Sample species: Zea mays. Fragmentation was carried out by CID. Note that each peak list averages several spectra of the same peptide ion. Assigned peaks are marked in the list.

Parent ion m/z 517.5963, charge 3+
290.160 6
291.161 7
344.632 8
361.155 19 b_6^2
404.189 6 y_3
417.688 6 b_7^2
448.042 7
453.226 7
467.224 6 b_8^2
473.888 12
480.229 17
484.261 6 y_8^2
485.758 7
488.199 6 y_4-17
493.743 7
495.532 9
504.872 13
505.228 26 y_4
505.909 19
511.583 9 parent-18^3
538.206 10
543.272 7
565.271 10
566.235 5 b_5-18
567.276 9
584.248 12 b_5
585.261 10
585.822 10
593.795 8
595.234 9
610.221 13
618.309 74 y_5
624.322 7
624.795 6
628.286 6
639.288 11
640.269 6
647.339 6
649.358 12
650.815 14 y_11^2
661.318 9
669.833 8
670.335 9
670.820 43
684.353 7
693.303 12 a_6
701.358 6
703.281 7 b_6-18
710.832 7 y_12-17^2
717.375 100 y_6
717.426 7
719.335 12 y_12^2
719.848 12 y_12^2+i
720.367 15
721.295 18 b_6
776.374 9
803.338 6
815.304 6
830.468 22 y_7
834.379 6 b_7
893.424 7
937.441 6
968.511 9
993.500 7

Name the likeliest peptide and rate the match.
LHDMSHIVLTDNR
Confidence in the match: 99%

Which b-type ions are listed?
b5, b6, b7 and b8.

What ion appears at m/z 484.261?
mz=484.261; ion=y_8^2; description=the last 8 residues (HIVLTDNR), charge 2+

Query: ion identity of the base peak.
The m/z 717.375 peak is y_6, meaning the last 6 residues (VLTDNR), charge 1+.

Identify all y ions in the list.
y3, y4, y5, y6, y7, y8, y11 and y12.